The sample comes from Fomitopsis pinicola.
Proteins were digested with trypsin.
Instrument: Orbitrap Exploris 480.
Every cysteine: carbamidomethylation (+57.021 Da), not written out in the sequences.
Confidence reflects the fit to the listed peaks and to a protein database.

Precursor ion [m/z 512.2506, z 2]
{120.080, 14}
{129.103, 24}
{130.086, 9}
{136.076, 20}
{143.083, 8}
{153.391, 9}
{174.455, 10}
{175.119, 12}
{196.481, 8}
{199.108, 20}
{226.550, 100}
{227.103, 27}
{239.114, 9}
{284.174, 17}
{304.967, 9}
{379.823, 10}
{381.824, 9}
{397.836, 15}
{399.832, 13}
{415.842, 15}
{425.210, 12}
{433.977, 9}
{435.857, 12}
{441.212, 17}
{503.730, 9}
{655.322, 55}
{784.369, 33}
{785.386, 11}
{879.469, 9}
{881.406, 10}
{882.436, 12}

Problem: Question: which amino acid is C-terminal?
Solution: R = arginine.

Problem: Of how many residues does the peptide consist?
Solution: Residues: 9.

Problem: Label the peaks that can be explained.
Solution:
y1	175.119
y3	425.210
y5	655.322
y6	784.369
y7	881.406
y7++	441.212
b2	143.083
parent-NH3++	503.730
immonium Y	136.076

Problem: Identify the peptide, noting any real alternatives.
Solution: AAPEMVYSR - confident, 99%

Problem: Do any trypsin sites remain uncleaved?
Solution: There are none.

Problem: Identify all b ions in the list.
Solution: b2.